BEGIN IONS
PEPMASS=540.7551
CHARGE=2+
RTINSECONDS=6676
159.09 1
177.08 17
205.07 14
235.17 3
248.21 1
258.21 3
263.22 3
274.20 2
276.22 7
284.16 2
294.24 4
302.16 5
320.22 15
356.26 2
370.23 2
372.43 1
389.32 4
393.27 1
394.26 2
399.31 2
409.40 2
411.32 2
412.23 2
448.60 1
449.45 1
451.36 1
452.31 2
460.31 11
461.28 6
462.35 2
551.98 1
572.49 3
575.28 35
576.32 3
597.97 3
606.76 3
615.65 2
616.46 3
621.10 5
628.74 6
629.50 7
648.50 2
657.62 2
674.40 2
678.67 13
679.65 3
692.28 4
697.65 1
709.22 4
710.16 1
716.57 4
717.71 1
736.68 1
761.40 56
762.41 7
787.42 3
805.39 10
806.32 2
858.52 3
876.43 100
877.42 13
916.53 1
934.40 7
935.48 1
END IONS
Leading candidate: GFDWDAIEK
Chance of being right: 99%
Lower-ranked matches: none
Chemical formula: C50H69N11O16 | Theoretical neutral mass: 1079.4924 Da | Share of listed intensity explained: 74% | Bond coverage: 7 of 8 | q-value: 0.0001 | Neutral mass: 1079.496 Da | Order not shown by the fragments: G1-F2
Fragment annotation: a2 177.08; b2 205.07; y2-H2O 258.21; y2 276.22; b3-H2O 302.16; b3 320.22; y3 389.32; y4 460.31; y5 575.28; y5 isotope 576.32; b5 621.10; b6-H2O 674.40; b6 692.28; y6 761.40; y6 isotope 762.41; b7-H2O 787.42; b7 805.39; b7 isotope 806.32; y7 876.43; y7 isotope 877.42; b8 934.40; b8 isotope 935.48

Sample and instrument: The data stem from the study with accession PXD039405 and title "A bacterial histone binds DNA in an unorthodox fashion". Proteins were subjected to digestion with trypsin. Fragmentation = CID. Low-resolution MS/MS; allow 0.5 m/z on fragment masses.